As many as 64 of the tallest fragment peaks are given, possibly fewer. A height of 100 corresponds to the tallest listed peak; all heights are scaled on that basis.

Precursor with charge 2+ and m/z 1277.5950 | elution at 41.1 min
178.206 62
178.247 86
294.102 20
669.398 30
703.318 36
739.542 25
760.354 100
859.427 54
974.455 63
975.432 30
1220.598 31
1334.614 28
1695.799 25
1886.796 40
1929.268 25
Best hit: KQVEAIDYEEEFVDVGPDSQEK
P(correct): 90%
PTMs: none
Molecular formula: C111H168N26O43
Precursor mass error: -0.2 ppm
Backbone bonds with an ion: 6 of 21
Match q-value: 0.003
Observed mass: 2553.175 Da
Ions assigned: 669.398 is b6, 703.318 is y6, 760.354 is y7, 859.427 is y8, 974.455 is y9, 1220.598 is y11, 1334.614 is b11, 1695.799 is b14

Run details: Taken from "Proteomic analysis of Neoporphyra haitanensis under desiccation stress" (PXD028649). In terms of species, the sample is from Pyropia haitanensis. Experimental condition: material: thalli; treatment: desiccation to 5% relative water content. Proteins were proteolysed with trypsin. The instrument in this experiment was Orbitrap Fusion Lumos; ions were fragmented by HCD.